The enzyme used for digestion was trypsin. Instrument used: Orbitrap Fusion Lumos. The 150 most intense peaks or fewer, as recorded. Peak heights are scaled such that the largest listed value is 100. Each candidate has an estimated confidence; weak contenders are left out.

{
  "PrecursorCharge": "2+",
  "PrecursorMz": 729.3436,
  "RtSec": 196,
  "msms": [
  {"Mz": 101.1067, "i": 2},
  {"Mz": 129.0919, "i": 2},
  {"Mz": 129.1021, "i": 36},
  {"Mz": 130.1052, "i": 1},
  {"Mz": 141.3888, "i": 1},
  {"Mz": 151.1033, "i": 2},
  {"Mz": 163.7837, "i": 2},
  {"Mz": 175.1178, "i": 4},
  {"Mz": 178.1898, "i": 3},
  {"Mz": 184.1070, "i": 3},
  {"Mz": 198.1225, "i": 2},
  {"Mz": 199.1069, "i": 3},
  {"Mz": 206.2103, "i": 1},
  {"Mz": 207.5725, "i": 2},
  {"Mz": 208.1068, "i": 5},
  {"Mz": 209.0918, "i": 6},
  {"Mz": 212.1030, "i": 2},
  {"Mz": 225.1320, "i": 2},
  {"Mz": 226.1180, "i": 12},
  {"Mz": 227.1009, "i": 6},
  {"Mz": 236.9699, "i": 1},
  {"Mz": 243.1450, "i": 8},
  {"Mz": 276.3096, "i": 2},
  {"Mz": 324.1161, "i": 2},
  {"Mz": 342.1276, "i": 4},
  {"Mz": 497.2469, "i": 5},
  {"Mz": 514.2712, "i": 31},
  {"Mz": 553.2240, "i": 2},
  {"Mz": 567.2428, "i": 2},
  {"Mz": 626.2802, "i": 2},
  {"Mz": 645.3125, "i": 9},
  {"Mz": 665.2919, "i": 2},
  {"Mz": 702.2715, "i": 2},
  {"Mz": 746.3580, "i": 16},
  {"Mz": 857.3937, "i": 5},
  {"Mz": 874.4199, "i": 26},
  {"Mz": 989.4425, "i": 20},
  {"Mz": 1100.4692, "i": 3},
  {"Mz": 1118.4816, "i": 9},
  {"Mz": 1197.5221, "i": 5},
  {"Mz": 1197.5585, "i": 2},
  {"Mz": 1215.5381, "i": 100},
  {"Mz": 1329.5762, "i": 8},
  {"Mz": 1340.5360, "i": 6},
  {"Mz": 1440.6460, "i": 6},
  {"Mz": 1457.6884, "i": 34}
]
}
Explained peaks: 175.12 [y1+ +R] | 514.27 [y4+ +PQN] | 645.31 [y5+ +M] | 746.36 [y6+ +T] | 874.42 [y7+ +Q] | 989.44 [y8+ +D] | 1118.48 [y9+ +E] | 1215.54 [y10+ +P] | 1329.58 [y11+ +N] | 665.29 [y11++] | 243.15 [b2+ +KN] | 497.25 [y4-NH3+] | 857.39 [y7-NH3+] | 1100.47 [y9-H2O+] | 1197.52 [y10-H2O+] | 225.13 [b2-H2O+] | 226.12 [b2-NH3+] | 567.24 [b5-NH3+] | 101.11 [a1+] | 184.11 [internal NP-CO] | 199.11 [internal PE-CO] | 209.09 [internal PE-H2O] | 212.10 [internal NP] | 227.10 [internal PE] | 324.12 [internal PED-H2O] | 342.13 [internal PED] | 702.27 [internal PEDQTM]
Peptide call: KNPEDQTMPQNR
How sure: near certain, 99%
Modifications: none
Formula: C58H96N20O22S
Precursor error: -0.2 ppm
Bond coverage: 9 of 11
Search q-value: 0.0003
Precursor neutral mass: 1456.673 Da
Order taken from the database: P9-N11